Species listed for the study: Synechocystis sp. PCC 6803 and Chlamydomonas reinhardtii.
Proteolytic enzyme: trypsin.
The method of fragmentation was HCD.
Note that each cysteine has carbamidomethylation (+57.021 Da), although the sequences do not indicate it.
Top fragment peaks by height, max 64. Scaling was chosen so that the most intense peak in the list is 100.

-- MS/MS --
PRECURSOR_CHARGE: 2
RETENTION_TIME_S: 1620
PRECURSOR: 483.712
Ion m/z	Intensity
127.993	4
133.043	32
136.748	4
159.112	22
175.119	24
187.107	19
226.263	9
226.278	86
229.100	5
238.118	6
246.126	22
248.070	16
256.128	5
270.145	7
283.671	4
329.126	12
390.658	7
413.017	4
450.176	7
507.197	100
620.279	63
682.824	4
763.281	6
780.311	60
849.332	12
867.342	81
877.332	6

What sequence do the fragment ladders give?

Taking the precursor at m/z 483.712 with its charge of 2+, we get a neutral mass of 965.409 Da.

Here is the y series, read from the C-terminus and starting from water plus a proton (19.018):
y1 175.119: +156.101 = R
y3 450.176: +275.057 = a gap that may be C(+57.02) + D (this step gives no order)
y4 507.197: +57.021 = G
y5 620.279: +113.082 = L/I
y6 780.311: +160.032 = C(+57.02)
y7 867.342: +87.031 = S
Last y ion to whole peptide (MH+): 99.07 = V

Together the steps give VSCLG[gap 275.057]R, with each open stretch written as its mass. Mass does not tell L from I, so L stands for either.

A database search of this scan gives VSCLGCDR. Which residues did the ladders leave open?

275.057 Da is C[+57.0215]D, whose residues add up to 275.058.
Total: 965.406 Da calculated, 965.409 Da from the precursor.

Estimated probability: 99%
Marked peaks:
133.043	Imm-C(cam)
159.112	a2
175.119	y1
187.107	b2
248.070	SC internal
329.126	b3-H2O
390.658	y6++
450.176	y3
507.197	y4
620.279	y5
763.281	y6-NH3
780.311	y6
849.332	y7-H2O
867.342	y7